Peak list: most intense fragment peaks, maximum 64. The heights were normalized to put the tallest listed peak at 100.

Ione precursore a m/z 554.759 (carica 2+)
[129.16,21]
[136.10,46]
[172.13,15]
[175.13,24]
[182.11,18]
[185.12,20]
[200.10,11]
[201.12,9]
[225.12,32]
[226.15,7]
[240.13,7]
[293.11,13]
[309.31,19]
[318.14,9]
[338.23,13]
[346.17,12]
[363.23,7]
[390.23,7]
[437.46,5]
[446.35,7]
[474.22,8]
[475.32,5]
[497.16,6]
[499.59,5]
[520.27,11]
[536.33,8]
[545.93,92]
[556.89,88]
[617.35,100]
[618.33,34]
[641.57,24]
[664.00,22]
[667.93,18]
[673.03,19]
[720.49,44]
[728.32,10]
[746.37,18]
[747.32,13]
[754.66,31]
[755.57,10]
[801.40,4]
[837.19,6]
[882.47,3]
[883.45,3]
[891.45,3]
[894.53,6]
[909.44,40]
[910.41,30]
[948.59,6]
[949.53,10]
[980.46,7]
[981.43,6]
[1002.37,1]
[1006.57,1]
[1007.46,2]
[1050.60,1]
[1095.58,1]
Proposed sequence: QAYEPCLER
Probability correct: 98%
Could also be: -
PTMs: none; Formula: C47H73N13O16S; Share of listed intensity explained: 48%; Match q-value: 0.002; Protein: Unconventional myosin-Ib (Myo1b, P46735); Location: 636-644; Taxon: Mus musculus; Measured neutral mass: 1107.503 Da; Stretches of unproven order: C6-E8
Assigned peaks: y1 = 175.13 | y4 = 520.27 | y5 = 617.35 | y5++ = 309.31 | y6 = 746.37 | y7 = 909.44 | y8 = 980.46 | b2 = 200.10 | b3 = 363.23 | y6-H2O = 728.32 | y7-H2O = 891.45 | y7-H2O++ = 446.35 | b2-H2O = 182.11 | b3-NH3 = 346.17 | b4-H2O = 474.22 | a2 = 172.13 | precursor-H2O++ = 545.93 | Imm-Y = 136.10 | y5 isotope = 618.33

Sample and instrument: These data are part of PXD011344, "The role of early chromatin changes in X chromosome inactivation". The sample material stems from Mus musculus. Recorded for this sample: strain: TX1072 female embryonic stem cell line or derived clone; material: embryonic stem cell nuclear extract; extract: anti-FLAG immunoprecipitation, on-bead digest. Cleaved with trypsin. Acquisition details: instrument Orbitrap Fusion, fragmentation HCD. Fragment tolerance: 0.5 m/z.